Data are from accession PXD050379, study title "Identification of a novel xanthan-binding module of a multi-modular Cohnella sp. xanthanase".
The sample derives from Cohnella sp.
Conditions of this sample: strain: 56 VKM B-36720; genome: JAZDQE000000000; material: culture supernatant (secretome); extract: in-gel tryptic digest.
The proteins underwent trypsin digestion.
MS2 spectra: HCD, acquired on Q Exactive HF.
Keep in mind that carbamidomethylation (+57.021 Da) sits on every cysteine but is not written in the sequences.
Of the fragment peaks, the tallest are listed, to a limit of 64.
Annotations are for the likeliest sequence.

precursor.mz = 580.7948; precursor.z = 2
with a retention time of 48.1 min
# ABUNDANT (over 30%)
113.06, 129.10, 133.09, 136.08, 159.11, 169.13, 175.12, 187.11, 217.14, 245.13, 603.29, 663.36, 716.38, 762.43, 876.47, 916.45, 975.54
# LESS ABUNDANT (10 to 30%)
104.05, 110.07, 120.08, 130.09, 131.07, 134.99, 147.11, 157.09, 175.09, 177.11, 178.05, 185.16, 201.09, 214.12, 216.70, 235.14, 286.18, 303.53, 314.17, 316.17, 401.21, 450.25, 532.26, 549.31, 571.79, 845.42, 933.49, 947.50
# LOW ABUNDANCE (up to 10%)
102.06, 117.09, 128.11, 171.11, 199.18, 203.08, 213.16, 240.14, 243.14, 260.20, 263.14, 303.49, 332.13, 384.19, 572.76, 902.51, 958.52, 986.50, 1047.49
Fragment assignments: y1 +R at 175.12, y3 +PE at 401.21, y4 +M at 532.26, y5 +A at 603.29, y6 +L at 716.38, y7 +E at 845.42, y8 +A at 916.45, y9 +M at 1047.49, b2 +LM at 245.13, b3 +A at 316.17, y3-NH3 at 384.19, a2 at 217.14, precursor-H2O++ at 571.79, int. AEL at 314.17, int. MAE at 332.13, immonium E at 102.06, immonium M at 104.05
Best candidate: LMAELAMPER, 99%
Mods: none
Monoisotopic mass: 1159.5730 Da
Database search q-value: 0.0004
Measured neutral mass: 1159.575 Da
Stretches of unproven order: P8-E9